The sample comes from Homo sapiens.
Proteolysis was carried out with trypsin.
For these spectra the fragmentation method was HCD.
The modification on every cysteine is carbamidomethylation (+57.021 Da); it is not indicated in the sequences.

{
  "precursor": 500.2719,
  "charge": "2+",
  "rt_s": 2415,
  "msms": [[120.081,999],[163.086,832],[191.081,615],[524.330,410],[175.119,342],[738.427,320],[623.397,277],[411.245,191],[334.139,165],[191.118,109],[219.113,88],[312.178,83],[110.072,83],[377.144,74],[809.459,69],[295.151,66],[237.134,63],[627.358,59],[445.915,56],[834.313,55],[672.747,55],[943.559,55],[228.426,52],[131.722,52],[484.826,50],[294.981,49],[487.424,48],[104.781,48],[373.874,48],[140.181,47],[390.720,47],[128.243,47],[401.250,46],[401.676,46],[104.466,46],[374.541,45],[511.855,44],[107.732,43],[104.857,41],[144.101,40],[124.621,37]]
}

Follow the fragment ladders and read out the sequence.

Given a precursor m/z of 500.2719 and a charge of 2+, the neutral mass equals 998.529 Da.

y ions, from the C-terminus, starting at water plus a proton (19.018):
y1 175.119: +156.101 = R
y2 312.178: +137.059 = H
y3 411.245: +99.067 = V
y4 524.330: +113.085 = L/I
y5 623.397: +99.067 = V
y6 738.427: +115.030 = D
y7 809.459: +71.032 = A
From: last y ion; to: whole peptide (MH+); difference: 190.08 = F with the terminal +43.01

b series from the N-terminal end, starting value H+ (1.007):
b1 191.081: +190.074 = F with the terminal +43.01
b ion 377.144: +186.063 = maybe W, or A + D, or E + G; order not shown

The peptide that matches is [Carbamyl]-FADVLVHR, with a calculated mass of 998.530 Da. Caveat: nothing in these steps tells L from I.

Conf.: 99%
Peak assignments: 110.072 immonium H, 120.081 immonium F, 163.086 a1+, 175.119 y1+, 191.081 b1+, 237.134 int VH, 295.151 y2-NH3+, 312.178 y2+, 377.144 b3+, 411.245 y3+, 524.330 y4+, 623.397 y5+, 738.427 y6+, 809.459 y7+